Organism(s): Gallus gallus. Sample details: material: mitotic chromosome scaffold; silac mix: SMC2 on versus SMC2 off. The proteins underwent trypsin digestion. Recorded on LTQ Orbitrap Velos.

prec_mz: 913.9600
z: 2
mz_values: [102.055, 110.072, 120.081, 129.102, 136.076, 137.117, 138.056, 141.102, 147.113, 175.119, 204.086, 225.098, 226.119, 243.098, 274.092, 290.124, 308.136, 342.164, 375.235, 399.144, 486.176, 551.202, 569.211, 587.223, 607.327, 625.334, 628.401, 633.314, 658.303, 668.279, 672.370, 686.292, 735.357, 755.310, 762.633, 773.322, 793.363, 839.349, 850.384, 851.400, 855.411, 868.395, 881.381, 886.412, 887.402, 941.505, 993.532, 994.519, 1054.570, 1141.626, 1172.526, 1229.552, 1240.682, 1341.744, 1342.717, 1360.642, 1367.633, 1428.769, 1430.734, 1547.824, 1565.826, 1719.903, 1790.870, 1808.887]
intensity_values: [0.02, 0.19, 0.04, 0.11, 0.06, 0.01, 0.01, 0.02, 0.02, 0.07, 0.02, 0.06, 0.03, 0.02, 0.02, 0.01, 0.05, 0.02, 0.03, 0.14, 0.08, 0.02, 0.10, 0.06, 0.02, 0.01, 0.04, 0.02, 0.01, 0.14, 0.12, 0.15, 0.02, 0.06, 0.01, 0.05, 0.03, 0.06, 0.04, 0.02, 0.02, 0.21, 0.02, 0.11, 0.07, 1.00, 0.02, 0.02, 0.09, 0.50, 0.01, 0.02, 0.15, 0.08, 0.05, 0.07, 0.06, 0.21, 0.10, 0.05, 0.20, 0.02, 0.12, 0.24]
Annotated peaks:
175.119 y1
375.235 y3
672.370 y6
941.505 y9
1141.626 y11
1240.682 y12
1341.744 y13
1428.769 y14
1565.826 y15
399.144 b3
486.176 b4
587.223 b5
686.292 b6
773.322 b7
886.412 b8
1547.824 y15-H2O
569.211 b5-H2O
668.279 b6-H2O
755.310 b7-H2O
868.395 b8-H2O
225.098 internal-HS
102.055 immonium E
110.072 immonium H
Sequence: TC(+57.02)HSTVSLPATPAETVR
Probability: 99%
Theoretical neutral mass: 1825.8992 Da | Error: +3.4 ppm | Cleavages seen: 10 of 16 | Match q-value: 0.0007 | Neutral mass: 1825.905 Da | Order taken from the database: T1-C2, P9-T11, P12-E14, T15-V16